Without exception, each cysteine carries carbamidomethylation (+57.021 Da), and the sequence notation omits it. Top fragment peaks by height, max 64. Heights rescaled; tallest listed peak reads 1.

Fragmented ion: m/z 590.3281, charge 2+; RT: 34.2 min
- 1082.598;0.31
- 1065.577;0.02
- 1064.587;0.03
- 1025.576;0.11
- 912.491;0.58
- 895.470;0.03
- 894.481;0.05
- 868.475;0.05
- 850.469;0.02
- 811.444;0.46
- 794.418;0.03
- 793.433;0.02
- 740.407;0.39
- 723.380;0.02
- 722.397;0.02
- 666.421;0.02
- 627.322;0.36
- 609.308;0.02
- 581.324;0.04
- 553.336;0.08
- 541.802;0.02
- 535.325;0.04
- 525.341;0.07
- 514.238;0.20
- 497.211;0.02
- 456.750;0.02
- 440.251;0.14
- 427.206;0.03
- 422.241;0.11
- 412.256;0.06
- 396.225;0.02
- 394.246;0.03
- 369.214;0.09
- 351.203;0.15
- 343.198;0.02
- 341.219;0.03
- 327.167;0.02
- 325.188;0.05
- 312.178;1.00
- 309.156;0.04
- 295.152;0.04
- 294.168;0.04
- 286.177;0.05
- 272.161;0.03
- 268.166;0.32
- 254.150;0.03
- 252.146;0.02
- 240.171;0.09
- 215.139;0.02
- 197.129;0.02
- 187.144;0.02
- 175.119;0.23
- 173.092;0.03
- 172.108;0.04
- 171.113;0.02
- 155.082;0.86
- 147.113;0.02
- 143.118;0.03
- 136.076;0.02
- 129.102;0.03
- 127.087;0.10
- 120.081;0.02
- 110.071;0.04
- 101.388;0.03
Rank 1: PGLTALLSDHR (99%)
Molecular formula: C51H86N16O16 | Share of listed intensity explained: 95% | Backbone bonds with an ion: 10 of 10 | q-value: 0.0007 | Protein match: Hemopexin (Hpx, Q91X72) | Neutral mass: 1178.642 Da | Termini: one end was not made by the enzyme | Residues the ladder does not order: none
Fragment matches:
y1: 175.119
y2: 312.178
y3: 427.206
y4: 514.238
y5: 627.322
y6: 740.407
y7: 811.444
y8: 912.491
y8²⁺: 456.750
y9: 1025.576
y10: 1082.598
y10²⁺: 541.802
b2: 155.082
b3: 268.166
b4: 369.214
b5: 440.251
b6: 553.336
b7: 666.421
b9: 868.475
y2-H2O: 294.168
y2-NH3: 295.152
y4-NH3: 497.211
y5-H2O: 609.308
y6-H2O: 722.397
y6-NH3: 723.380
y7-H2O: 793.433
y7-NH3: 794.418
y8-H2O: 894.481
y8-NH3: 895.470
y10-H2O: 1064.587
y10-NH3: 1065.577
b4-H2O: 351.203
b5-H2O: 422.241
b6-H2O: 535.325
b9-H2O: 850.469
a2: 127.087
a3: 240.171
a4: 341.219
a5: 412.256
a6: 525.341
parent-H2O²⁺: 581.324
internal GL-CO: 143.118
internal GL: 171.113
internal TA: 173.092
internal LT-CO: 187.144
internal LT-H2O: 197.129
internal LT: 215.139
internal GLT-H2O: 254.150
internal GLT: 272.161
internal LTA: 286.177
internal GLTA: 343.198
imm. H: 110.071

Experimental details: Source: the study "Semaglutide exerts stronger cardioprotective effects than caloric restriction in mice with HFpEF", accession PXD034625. Organism: Mus musculus. The sample: material: blood plasma. Proteins were digested with trypsin. Precursors were fragmented using HCD.